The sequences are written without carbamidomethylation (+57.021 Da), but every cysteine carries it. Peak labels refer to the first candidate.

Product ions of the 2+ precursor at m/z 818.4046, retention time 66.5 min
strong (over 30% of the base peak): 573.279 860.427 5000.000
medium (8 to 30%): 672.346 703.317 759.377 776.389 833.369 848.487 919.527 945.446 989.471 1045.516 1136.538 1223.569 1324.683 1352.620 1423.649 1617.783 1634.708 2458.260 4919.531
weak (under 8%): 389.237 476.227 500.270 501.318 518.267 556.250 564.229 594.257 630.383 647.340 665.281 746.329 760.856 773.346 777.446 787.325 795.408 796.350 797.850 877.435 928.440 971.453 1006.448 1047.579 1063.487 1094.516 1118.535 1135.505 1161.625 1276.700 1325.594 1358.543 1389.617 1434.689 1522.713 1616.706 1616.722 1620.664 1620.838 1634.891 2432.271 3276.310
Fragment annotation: 476.227 -> y3, 573.279 -> y4, 672.346 -> y5, 759.377 -> y6, 860.427 -> y7, 989.471 -> y8, 1136.538 -> y9, 1223.569 -> y10, 1352.620 -> y11, 1423.649 -> y12, 1522.713 -> y13, 500.270 -> b5, 647.340 -> b6, 776.389 -> b7, 877.435 -> b8, 556.250 -> y4-NH3, 971.453 -> y8-H2O, 1118.535 -> y9-H2O, 703.317 -> y12-H2O^2, 1045.516 -> b10-H2O
ID: IVAESFETSVPWDR - secure, 99%
PTMs: none
Molecular formula: C74H110N18O24
Calculated monoisotopic mass: 1634.7940 Da
Backbone bonds with an ion: 11 of 13
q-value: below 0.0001

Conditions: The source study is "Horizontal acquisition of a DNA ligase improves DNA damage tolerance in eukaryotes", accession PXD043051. Sample organism: Adineta vaga. Sample conditions: material: whole animal soluble protein extract. The sample was digested using trypsin. Spectrometer: timsTOF Pro.